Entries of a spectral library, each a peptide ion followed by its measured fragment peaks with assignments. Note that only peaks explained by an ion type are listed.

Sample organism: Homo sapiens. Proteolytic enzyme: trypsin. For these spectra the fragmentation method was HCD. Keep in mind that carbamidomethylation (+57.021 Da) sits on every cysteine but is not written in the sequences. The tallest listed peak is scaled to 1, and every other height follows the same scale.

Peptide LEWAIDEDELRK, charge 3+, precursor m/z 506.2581
102.055:0.22 [immonium E], 129.102:0.25 [y1-H2O+], 130.086:0.09 [y1-NH3+], 147.113:0.17 [y1+], 159.091:0.86 [immonium W]
201.123:0.16 [internal ID-CO], 215.139:1.00 [a2+], 229.118:0.09 [internal ID], 230.129:0.30 [internal WA-CO], 243.134:0.40 [b2+]
258.123:0.48 [internal WA], 288.133:0.10 [internal EW-CO], 298.118:0.11 [internal EW-H2O], 300.154:0.07 [internal AID], 316.128:0.07 [internal EW]
369.155:0.11 [internal EWA-H2O], 386.203:0.11 [y6-H2O++], 387.163:0.08 [internal EWA], 395.208:0.07 [y6++], 416.297:0.13 [y3+]
452.721:0.17 [y7++], 500.253:0.08 [b4+], 509.264:0.31 [y8++], 544.782:0.27 [y9++], 545.340:0.11 [y4+]
629.303:0.14 [y10-NH3++], 637.823:0.33 [y10++], 660.367:0.22 [y5+], 693.338:0.11 [y11-H2O++], 702.342:0.07 [y11++]
789.407:0.30 [y6+], 904.435:0.86 [y7+], 1017.517:0.51 [y8+], 1088.558:0.34 [y9+]
Certainty: almost certain

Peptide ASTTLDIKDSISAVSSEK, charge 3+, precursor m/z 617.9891
102.055:0.09 [immonium E], 129.102:1.00 [y1-H2O+], 130.086:0.28 [y1-NH3+], 131.081:0.33 [a2+], 147.113:0.37 [y1+]
159.076:0.25 [b2+], 242.112:0.13 [b3-H2O+], 363.187:0.11 [y3+], 450.218:0.22 [y4+], 549.285:0.24 [y5+]
575.799:0.09 [y11++], 576.295:0.10 [y11++ 13C], 620.328:0.20 [y6+], 632.342:0.23 [y12++], 689.855:0.16 [y13++]
707.355:0.57 [y7+], 746.392:0.23 [y14++], 796.918:0.18 [y15++], 847.450:0.22 [y16++], 1022.499:0.25 [y10+]
1150.583:0.09 [y11+]
Certainty: almost certain

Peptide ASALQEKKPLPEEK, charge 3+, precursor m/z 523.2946
101.071:0.15 [immonium Q], 102.055:0.39 [immonium E], 129.102:1.00 [y1-H2O+], 130.086:0.34 [y1-NH3+], 131.081:0.75 [a2+]
147.113:0.59 [y1+], 159.076:0.69 [b2+], 212.102:0.43 [b3-H2O+], 230.113:0.20 [b3+], 258.144:0.35 [y2-H2O+]
276.155:0.36 [y2+], 356.697:0.15 [y6++], 499.616:0.16 [y13+++], 502.250:0.88 [y4+], 604.337:0.22 [y10-H2O++]
604.832:0.33 [y10-NH3++], 613.342:0.20 [y10++], 669.885:0.57 [y11++], 705.404:0.87 [y12++], 712.387:0.67 [y6+]
748.917:0.96 [y13++], 840.478:0.20 [y7+]
Certainty: almost certain

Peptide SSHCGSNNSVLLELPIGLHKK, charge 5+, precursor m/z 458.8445
102.055:0.17 [immonium E], 110.072:0.62 [immonium H], 129.102:0.88 [y1-H2O+], 130.086:0.34 [y1-NH3+], 147.113:0.65 [y1+]
356.219:0.23 [internal LLE], 396.759:0.68 [y7++], 412.264:0.16 [y3+], 414.139:0.17 [b8-NH3++], 421.256:0.17 [internal IGLH]
422.653:0.23 [b8++], 453.298:0.22 [y8++], 457.164:0.45 [b9-H2O++], 466.168:0.36 [b9++], 515.703:0.23 [b10++]
517.819:0.18 [y9++], 518.309:0.25 [internal PIGLH], 574.360:0.20 [y10++], 582.368:0.38 [y5+], 630.907:0.24 [y11++]
695.448:0.16 [y6+], 792.507:1.00 [y7+], 905.580:0.15 [y8+], 1034.631:0.18 [y9+]
Certainty: almost certain

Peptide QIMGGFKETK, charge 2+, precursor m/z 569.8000
101.071:0.15 [a1+], 102.055:0.07 [immonium E], 104.053:0.38 [immonium M], 129.102:0.76 [y1-H2O+], 130.086:0.18 [y1-NH3+]
147.113:0.28 [y1+], 214.155:0.82 [a2+], 224.139:0.26 [b2-H2O+], 225.123:0.07 [b2-NH3+], 230.149:0.06 [y2-H2O+]
242.150:0.30 [b2+], 248.160:0.40 [y2+], 355.176:0.08 [b3-H2O+], 356.161:0.08 [b3-NH3+], 359.193:0.10 [y3-H2O+]
377.204:0.09 [y3+], 383.709:0.15 [y7++], 449.227:0.27 [y8++], 470.206:0.17 [b5-NH3+], 505.298:0.11 [y4+]
560.793:0.73 [prec-H2O++], 561.289:0.84 [prec-NH3++], 652.360:0.06 [y5+], 709.386:0.13 [y6+], 766.409:0.60 [y7+]
874.417:0.10 [b8-NH3+], 897.448:1.00 [y8+]
Certainty: almost certain